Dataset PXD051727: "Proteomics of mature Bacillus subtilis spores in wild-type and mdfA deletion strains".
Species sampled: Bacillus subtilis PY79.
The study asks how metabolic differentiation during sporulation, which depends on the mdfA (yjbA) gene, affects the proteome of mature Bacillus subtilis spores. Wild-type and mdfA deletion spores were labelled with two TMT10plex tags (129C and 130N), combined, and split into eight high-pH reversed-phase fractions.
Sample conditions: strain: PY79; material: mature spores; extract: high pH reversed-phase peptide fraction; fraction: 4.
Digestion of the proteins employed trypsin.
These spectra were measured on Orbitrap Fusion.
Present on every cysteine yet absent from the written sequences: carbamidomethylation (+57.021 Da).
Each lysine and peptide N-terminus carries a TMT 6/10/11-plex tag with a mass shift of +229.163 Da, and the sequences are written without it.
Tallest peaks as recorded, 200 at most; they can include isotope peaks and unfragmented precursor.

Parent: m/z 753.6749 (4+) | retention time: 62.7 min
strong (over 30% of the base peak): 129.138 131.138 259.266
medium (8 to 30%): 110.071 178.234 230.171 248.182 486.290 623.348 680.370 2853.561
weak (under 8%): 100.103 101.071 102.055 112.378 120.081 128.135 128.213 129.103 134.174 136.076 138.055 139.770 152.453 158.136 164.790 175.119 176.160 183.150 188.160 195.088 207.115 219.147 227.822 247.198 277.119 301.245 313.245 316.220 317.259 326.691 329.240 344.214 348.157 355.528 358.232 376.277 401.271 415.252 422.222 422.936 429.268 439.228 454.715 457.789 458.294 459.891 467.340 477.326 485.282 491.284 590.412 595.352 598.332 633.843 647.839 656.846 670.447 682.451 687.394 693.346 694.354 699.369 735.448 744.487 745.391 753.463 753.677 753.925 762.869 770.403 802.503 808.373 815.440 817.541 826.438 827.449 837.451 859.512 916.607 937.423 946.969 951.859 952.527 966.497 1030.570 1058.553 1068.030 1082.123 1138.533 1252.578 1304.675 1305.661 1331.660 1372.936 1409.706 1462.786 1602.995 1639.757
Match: NFSDDEKN(+0.98)DDVKVNILTK
How sure: very strong, 99%
Formula: C121[13C]16H223N27[15N]4O43 | Calculated monoisotopic mass: 3010.6634 Da | Mass error: +2.3 ppm | Share of listed intensity explained: 39% | Bond coverage: 15 of 17 | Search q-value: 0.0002 | Protein: ATP-dependent zinc metalloprotease FtsH (ftsH, P37476) | Taxon: Bacillus subtilis | Order taken from the database: S3-D4, V11-K12
Interpreted peaks: 102.055 immonium E, 120.081 immonium F, 128.135 reporter, 129.138 reporter, 131.138 reporter, 230.171 tag ion, 316.220 a1, 344.214 b1, 376.277 y1, 477.326 y2, 491.284 b2, 590.412 y3, 647.839 b7^2, 693.346 b4, 694.354 b4 isotope, 699.369 b12^3, 735.448 y13^3, 744.487 y9^2, 753.677 p^4, 753.925 p^4 isotope, 762.869 b9^2, 770.403 b14^3, 808.373 b5, 817.541 y5, 859.512 y11^2, 916.607 y6, 937.423 b6, 1372.936 y8, 1409.706 b8, 1602.995 y10, 1639.757 b10